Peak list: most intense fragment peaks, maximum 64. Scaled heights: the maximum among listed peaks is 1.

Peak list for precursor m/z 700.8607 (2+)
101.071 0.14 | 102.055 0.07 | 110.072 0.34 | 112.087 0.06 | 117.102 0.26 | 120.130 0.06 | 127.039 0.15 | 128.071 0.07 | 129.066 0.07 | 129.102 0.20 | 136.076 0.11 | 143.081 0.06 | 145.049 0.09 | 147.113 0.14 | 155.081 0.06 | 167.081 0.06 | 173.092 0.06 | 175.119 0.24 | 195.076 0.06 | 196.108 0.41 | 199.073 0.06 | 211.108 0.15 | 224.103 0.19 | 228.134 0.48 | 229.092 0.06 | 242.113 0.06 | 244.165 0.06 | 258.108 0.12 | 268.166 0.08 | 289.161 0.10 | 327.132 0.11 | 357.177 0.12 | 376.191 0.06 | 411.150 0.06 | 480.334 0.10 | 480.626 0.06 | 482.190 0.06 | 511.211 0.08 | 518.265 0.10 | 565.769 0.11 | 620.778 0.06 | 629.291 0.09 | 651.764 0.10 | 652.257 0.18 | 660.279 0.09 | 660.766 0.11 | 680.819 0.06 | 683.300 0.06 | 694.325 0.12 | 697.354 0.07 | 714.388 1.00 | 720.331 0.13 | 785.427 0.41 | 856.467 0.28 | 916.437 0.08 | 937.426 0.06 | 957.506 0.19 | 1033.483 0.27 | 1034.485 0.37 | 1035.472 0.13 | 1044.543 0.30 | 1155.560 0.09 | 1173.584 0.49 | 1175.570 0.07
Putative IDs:
- VQESTAAPVAASNR: 99%
Modifications: none | Molecular formula: C57H97N19O22 | Mass error: +0.9 ppm | Intensity explained: 49% | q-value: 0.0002 | Precursor neutral mass: 1399.707 Da | Residues whose order the peaks leave open: V1-Q2, P8-V9
Explained peaks: y1 +R at 175.119 | y2 +N at 289.161 | y3 +S at 376.191 | y5 +AA at 518.265 | y7 +PV at 714.388 | y8 +A at 785.427 | y9 +A at 856.467 | y10 +T at 957.506 | y11 +S at 1044.543 | y12 +E at 1173.584 | b2 +VQ at 228.134 | b3 +E at 357.177 | y7-NH3 at 697.354 | y12-H2O at 1155.560 | b2-NH3 at 211.108 | int AA at 143.081 | int TA-H2O at 155.081 | int TA at 173.092 | int QE at 258.108 | int APV at 268.166 | immonium Q at 101.071 | immonium E at 102.055 | immonium R-NH3 at 112.087

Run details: The biological material was derived from Drosophila melanogaster. For digestion, trypsin was used. For these measurements the instrument was Q Exactive and fragmentation was done by HCD.